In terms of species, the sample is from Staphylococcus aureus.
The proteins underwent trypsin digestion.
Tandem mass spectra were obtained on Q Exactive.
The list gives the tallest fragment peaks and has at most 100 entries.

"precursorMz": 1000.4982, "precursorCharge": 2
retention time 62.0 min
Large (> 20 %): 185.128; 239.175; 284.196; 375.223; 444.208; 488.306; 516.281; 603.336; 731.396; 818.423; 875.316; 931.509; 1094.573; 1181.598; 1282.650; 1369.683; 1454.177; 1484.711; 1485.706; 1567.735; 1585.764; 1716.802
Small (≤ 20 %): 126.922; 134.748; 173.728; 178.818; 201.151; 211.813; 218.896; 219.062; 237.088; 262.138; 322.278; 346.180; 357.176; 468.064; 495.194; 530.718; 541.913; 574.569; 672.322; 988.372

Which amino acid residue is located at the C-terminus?
Lysine (K)

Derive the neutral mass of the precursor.
1998.982 Da, calculated as (m/z − 1.00728) × 2.

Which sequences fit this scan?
{"IAVMTDSTSYLSQDLIDK": "very strong"}

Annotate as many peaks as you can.
y7 818.423
b3 284.196
y14 1585.764
y9 1094.573
y10 1181.598
y8 931.509
b2 185.128
y12 1369.683
y15 1716.802
y11 1282.650
y4 488.306
y6 731.396
int. LSQD 444.208
y5 603.336
y14-H2O 1567.735
y13 1484.711
b5 516.281
y3 375.223
y2 262.138
int. QDL 357.176